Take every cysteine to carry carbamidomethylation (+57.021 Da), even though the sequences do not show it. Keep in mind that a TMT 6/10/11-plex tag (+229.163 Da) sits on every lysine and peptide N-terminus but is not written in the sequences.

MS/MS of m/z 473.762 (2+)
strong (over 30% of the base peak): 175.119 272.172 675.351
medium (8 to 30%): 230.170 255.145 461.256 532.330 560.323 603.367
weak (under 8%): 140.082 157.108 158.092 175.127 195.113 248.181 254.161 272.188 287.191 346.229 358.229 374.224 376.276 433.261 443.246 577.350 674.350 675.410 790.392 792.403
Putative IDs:
1. GSSVDPR | 0.98
Molecular formula: C36[13C]4H68N11[15N]O14
Monoisotopic mass: 945.5082 Da
Bond coverage: 6 of 6
Organism: Homo sapiens
Precursor neutral mass: 945.509 Da
Assignments: y1-H2O 157.108 | y1-NH3 158.092 | y1 175.119 | intact tag 230.170 | y2-H2O 254.161 | y2-NH3 255.145 | y2 272.172 | b1 287.191 | a2 346.229 | b2 374.224 | a3 433.261 | b3-H2O 443.246 | b3 461.256 | a4 532.330 | b4 560.323 | b5 675.351

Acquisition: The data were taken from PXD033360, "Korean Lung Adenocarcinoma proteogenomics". The biological source of the sample is Homo sapiens. Sample details: material: lung tissue; clinical group: never-smoker lung adenocarcinoma without EGFR or ALK alteration; extract: tryptic peptides, high-pH reversed-phase fraction, global proteome; fraction: 17. Protease for the digest: trypsin. Spectra from Q Exactive, fragmentation method HCD.